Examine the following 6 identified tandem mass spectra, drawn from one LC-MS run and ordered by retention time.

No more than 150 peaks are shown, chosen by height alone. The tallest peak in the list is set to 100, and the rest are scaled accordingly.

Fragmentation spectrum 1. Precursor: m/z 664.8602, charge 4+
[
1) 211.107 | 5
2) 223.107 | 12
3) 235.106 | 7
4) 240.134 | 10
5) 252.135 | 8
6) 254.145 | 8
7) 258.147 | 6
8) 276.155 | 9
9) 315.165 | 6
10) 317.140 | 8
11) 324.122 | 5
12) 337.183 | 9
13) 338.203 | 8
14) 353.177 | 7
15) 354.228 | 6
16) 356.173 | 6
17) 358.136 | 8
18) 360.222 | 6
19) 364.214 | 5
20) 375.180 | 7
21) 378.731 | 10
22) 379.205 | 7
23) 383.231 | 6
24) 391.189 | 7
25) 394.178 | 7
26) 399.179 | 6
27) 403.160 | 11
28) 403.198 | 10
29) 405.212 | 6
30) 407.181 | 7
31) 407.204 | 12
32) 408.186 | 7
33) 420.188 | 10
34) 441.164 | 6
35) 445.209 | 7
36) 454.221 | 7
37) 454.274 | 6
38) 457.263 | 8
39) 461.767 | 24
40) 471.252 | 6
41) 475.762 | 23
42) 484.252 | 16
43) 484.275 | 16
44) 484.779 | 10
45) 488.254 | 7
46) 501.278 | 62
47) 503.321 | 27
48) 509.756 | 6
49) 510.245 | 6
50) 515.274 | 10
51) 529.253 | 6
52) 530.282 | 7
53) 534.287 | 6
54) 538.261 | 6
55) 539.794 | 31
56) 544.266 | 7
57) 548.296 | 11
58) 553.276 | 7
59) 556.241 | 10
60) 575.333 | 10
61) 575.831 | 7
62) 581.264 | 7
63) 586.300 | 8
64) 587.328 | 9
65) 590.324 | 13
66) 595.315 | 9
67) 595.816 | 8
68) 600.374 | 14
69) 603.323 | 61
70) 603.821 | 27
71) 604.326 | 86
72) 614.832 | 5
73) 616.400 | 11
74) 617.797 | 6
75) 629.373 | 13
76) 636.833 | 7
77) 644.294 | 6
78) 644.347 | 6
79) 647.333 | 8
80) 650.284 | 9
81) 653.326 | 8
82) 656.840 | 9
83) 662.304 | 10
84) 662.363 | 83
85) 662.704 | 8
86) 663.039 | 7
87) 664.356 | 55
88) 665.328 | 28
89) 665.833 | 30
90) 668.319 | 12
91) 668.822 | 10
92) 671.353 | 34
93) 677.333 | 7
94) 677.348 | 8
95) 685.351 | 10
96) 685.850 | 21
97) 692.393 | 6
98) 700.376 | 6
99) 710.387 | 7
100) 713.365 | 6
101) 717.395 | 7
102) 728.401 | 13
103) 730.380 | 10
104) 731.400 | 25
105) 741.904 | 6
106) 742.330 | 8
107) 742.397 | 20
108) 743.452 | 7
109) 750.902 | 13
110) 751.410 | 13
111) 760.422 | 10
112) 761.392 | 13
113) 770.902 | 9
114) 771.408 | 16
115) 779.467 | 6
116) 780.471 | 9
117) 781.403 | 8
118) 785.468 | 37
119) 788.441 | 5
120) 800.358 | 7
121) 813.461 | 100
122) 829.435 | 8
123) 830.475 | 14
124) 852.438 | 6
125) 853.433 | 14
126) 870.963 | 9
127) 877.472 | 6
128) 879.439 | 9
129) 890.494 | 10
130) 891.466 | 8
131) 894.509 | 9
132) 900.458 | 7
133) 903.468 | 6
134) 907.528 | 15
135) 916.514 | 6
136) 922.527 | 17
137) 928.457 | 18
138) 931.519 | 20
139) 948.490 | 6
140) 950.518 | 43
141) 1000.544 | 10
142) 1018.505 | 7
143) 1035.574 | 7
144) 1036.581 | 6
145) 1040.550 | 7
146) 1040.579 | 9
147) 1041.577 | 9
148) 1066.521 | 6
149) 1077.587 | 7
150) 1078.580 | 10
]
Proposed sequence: KGEEHSFIVKPAFSVGSNLKPSAAR
P(correct): 90%
Could also be: none found
Monoisotopic mass: 2655.4133 Da
Mass error: -0.6 ppm
Matched intensity: 16%
Bonds covered: 8 of 24
Marked peaks: 315.165 (b3), 399.179 (b7-H2O^2), 408.186 (b7^2), 484.252 (y5-NH3), 501.278 (y5), 553.276 (a5), 581.264 (b5), 629.373 (y6), 650.284 (b6-H2O), 662.363 (b12^2), 742.397 (y15-H2O^2), 770.902 (b14-NH3^2), 771.408 (b14-NH3^2+i), 900.458 (a8), 928.457 (b8), 1000.544 (y10), 1078.580 (b20^2)

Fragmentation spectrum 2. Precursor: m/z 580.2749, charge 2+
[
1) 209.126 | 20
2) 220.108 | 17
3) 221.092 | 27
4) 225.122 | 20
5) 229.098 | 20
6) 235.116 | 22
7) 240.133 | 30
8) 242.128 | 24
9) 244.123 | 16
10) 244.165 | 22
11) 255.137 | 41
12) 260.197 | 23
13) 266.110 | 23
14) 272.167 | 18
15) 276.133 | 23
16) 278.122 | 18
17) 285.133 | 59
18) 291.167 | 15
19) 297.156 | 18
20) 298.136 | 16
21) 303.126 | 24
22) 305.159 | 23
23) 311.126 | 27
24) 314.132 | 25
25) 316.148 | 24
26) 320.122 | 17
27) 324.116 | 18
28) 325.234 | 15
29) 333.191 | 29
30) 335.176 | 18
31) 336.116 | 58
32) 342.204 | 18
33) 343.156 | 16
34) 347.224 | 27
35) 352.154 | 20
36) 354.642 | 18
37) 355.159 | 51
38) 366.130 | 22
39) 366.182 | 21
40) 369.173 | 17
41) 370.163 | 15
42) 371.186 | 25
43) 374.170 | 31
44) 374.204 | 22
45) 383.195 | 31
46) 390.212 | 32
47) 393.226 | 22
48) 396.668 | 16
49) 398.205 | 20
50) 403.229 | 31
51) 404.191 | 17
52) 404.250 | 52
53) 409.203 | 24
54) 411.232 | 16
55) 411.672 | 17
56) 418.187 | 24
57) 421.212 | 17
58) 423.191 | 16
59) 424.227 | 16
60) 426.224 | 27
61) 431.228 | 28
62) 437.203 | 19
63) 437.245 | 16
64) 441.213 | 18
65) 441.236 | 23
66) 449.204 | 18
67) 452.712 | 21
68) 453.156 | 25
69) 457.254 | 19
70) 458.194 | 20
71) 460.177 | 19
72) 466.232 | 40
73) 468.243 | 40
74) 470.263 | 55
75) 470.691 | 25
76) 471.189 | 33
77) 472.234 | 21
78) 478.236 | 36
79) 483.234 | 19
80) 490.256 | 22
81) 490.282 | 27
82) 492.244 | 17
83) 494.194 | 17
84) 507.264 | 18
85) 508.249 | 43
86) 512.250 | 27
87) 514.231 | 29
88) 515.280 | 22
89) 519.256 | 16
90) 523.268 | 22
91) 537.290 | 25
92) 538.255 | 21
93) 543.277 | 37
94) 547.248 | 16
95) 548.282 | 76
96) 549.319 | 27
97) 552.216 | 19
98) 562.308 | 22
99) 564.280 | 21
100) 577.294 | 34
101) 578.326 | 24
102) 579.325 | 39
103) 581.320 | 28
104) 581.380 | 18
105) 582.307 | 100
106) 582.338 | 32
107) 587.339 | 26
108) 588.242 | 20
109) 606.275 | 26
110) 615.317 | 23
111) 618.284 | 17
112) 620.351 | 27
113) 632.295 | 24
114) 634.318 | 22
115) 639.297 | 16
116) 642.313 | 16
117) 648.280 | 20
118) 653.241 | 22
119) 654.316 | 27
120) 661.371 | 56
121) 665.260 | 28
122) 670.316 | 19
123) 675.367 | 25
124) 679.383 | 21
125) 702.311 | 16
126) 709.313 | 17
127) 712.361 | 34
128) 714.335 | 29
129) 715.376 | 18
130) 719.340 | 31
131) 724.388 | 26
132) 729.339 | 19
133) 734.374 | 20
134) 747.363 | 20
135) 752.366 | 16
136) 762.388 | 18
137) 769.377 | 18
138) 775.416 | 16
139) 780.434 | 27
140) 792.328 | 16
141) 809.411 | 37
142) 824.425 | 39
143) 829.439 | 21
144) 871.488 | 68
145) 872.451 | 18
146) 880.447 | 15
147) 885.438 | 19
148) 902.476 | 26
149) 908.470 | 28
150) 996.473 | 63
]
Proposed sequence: YGDYISAGWK
P(correct): 90%
Could also be: none found
Monoisotopic mass: 1158.5346 Da
Mass error: +0.6 ppm
Matched intensity: 10%
Bonds covered: 7 of 9
Marked peaks: 221.092 (b2), 333.191 (y2), 336.116 (b3), 390.212 (y3), 548.282 (y5), 661.371 (y6), 824.425 (y7), 996.473 (y9)

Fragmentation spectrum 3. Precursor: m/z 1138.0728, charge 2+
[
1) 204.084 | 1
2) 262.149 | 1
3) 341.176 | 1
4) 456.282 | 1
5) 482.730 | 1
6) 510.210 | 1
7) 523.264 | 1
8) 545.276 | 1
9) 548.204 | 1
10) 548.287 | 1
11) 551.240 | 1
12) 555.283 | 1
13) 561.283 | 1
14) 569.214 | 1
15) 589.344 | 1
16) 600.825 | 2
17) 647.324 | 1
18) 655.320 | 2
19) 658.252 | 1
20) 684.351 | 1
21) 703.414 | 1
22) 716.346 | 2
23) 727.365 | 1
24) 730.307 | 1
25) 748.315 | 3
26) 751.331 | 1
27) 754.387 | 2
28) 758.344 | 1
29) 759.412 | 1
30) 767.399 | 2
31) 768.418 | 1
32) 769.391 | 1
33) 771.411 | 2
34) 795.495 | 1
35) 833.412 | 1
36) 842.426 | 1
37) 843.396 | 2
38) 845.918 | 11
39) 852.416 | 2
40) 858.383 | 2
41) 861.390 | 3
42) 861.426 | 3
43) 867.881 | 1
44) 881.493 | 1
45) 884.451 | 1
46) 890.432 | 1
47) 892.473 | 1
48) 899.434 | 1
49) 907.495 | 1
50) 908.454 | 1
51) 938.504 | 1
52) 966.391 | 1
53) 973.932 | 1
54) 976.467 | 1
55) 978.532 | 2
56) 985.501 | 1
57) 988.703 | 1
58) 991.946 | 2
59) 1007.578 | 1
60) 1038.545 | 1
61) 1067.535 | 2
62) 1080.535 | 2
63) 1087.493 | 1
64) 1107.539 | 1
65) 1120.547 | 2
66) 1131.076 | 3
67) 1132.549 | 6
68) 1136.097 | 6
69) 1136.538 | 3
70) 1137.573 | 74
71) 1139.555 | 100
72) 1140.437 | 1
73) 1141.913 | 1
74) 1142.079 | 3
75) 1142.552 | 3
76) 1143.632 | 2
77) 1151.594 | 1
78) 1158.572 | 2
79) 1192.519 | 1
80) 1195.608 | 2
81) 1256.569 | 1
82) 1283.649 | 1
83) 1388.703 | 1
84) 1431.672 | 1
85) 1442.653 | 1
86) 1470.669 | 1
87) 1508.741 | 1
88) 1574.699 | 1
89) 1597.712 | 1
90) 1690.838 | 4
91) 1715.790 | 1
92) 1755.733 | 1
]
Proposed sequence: FEQLHLLGEGAPPDATFFASK
P(correct): 90%
Could also be: none found
Monoisotopic mass: 2274.1321 Da
Mass error: -0.5 ppm
Matched intensity: 6%
Bonds covered: 8 of 20
Marked peaks: 655.320 (b5), 754.387 (y15^2), 768.418 (b6), 771.411 (y7), 881.493 (b7), 938.504 (b8), 1067.535 (b9), 1080.535 (y10), 1107.539 (b10-NH3), 1151.594 (y11), 1195.608 (b11)

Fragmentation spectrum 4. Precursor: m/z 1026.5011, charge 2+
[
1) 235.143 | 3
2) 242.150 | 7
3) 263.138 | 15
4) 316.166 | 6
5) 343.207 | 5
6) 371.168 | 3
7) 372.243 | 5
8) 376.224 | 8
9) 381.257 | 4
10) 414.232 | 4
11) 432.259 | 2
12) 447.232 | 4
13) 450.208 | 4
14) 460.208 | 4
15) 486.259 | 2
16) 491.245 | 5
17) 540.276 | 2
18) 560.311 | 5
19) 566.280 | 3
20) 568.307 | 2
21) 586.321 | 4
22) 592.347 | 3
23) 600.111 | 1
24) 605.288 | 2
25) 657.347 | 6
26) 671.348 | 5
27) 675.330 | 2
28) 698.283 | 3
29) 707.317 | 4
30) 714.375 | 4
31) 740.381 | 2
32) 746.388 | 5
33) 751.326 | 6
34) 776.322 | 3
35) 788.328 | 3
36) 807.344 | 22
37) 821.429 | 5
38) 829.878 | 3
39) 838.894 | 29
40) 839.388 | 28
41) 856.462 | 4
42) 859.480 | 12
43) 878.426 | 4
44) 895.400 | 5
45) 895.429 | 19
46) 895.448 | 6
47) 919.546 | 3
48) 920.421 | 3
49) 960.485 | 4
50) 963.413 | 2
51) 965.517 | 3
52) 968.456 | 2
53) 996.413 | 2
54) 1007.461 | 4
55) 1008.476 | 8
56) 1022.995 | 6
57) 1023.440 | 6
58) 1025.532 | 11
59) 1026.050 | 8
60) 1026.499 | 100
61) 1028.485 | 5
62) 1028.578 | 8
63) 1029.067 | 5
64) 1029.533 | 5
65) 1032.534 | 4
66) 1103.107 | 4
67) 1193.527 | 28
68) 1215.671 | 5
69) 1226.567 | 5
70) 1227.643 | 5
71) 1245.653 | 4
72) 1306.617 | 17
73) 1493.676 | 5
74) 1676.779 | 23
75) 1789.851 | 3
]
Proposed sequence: YVLPSWLGESIGSGDGESAK
P(correct): 90%
Could also be: none found
Monoisotopic mass: 2050.9848 Da
Mass error: +1.4 ppm
Matched intensity: 60%
Bonds covered: 9 of 19
Marked peaks: 235.143 (a2), 263.138 (b2), 371.168 (internal PSW), 376.224 (b3), 491.245 (y5), 560.311 (b5), 746.388 (b6), 807.344 (y9), 829.878 (y17-H2O^2), 838.894 (y17^2), 839.388 (y17^2+i), 859.480 (b7), 895.429 (y18^2), 920.421 (y10), 1007.461 (y11), 1026.499 (parent^2), 1193.527 (y13), 1227.643 (b11-H2O), 1245.653 (b11), 1306.617 (y14), 1676.779 (y17), 1789.851 (y18)

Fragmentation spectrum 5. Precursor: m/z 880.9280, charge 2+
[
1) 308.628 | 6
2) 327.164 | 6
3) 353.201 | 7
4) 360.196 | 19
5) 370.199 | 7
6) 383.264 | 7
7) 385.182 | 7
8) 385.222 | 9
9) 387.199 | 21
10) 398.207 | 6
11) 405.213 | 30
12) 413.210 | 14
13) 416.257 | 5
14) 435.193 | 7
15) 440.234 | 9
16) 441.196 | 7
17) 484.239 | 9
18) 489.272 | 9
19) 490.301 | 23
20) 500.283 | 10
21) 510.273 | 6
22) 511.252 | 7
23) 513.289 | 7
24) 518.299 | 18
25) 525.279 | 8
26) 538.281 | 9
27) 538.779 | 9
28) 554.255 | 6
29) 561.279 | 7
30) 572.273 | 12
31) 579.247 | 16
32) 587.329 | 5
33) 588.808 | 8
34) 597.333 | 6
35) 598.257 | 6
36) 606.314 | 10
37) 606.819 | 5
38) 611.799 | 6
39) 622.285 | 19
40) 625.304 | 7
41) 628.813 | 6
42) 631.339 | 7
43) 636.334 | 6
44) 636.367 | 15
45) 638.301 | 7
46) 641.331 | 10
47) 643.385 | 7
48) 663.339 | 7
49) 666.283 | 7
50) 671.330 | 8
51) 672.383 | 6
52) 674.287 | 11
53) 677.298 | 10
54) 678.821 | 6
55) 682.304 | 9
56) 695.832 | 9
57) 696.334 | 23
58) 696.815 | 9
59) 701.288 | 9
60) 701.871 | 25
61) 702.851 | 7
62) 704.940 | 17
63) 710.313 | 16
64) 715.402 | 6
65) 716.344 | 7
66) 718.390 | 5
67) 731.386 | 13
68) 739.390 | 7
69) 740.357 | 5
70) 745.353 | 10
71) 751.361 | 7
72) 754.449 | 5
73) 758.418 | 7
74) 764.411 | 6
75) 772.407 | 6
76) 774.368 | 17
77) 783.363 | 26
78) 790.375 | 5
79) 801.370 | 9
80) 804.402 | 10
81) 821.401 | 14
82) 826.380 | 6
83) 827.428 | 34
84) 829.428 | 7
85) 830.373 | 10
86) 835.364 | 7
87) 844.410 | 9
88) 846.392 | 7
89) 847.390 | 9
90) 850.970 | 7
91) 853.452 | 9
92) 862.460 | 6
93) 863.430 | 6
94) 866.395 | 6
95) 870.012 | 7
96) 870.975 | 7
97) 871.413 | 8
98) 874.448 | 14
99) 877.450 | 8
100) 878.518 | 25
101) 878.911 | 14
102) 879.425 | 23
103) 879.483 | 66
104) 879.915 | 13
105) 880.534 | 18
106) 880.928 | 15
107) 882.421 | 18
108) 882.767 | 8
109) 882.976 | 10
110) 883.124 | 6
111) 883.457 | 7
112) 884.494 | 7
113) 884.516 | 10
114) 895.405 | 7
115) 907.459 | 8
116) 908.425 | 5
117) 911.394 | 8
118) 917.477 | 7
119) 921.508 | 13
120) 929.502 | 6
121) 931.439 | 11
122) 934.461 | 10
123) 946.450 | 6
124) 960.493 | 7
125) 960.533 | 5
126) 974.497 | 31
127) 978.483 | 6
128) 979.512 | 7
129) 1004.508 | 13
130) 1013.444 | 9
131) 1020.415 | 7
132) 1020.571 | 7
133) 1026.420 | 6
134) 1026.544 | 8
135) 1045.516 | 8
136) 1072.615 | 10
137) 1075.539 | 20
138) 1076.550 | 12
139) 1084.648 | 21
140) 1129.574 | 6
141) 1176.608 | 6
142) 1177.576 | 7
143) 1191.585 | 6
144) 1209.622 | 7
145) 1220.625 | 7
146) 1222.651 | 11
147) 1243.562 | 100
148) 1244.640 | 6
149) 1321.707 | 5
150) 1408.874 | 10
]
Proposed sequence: SLFGLPSEFSGTDTFR
P(correct): 90%
Could also be: none found
Monoisotopic mass: 1759.8417 Da
Mass error: -0.2 ppm
Matched intensity: 17%
Bonds covered: 4 of 15
Marked peaks: 405.213 (b4), 490.301 (a5), 500.283 (b5-H2O), 518.299 (b5), 622.285 (y11^2), 678.821 (y12^2), 696.334 (y6), 783.363 (y7), 880.928 (parent^2), 960.493 (b9-H2O), 1243.562 (y11)

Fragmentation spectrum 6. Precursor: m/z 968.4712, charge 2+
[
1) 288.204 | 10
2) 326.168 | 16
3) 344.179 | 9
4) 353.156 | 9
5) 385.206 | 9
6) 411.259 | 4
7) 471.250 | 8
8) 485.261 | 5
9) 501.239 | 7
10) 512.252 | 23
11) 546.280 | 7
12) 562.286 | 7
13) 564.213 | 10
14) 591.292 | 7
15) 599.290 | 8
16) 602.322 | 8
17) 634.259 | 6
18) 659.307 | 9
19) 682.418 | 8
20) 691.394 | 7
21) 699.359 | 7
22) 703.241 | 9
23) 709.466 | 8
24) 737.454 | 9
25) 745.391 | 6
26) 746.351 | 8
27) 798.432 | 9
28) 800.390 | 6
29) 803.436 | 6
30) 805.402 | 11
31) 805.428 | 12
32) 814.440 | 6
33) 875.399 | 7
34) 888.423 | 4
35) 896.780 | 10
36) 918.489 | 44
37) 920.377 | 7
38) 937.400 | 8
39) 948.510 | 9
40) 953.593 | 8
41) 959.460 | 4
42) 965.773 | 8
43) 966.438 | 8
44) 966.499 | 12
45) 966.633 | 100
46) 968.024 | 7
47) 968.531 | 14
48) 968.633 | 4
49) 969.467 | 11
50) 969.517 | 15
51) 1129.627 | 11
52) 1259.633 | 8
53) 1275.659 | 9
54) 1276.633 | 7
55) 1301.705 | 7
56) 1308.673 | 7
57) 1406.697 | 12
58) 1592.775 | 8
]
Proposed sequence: ELTWMEEVLDVESSLR
P(correct): 90%
Could also be: none found
Monoisotopic mass: 1934.9295 Da
Mass error: -0.9 ppm
Matched intensity: 23%
Bonds covered: 6 of 15
Marked peaks: 288.204 (y2), 326.168 (b3-H2O), 344.179 (b3), 512.252 (b4-H2O), 805.402 (y7), 918.489 (y8), 959.460 (parent-H2O^2), 1275.659 (y11), 1406.697 (y12), 1592.775 (y13)

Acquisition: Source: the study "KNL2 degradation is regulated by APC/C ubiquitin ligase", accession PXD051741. Source organism: Arabidopsis thaliana. The study asks how the kinetochore protein KNL2 is degraded in Arabidopsis and tests the role of the APC/C ubiquitin ligase. Tagged KNL2 was affinity-purified from Arabidopsis suspension cells, and the co-purified proteins were identified by gel-based LC-MS/MS to find interaction partners, including ubiquitin-pathway proteins. Experimental condition: extract: IgG bead affinity purification, in-gel tryptic digest. Enzymatic digestion was performed using trypsin. Measured on maXis.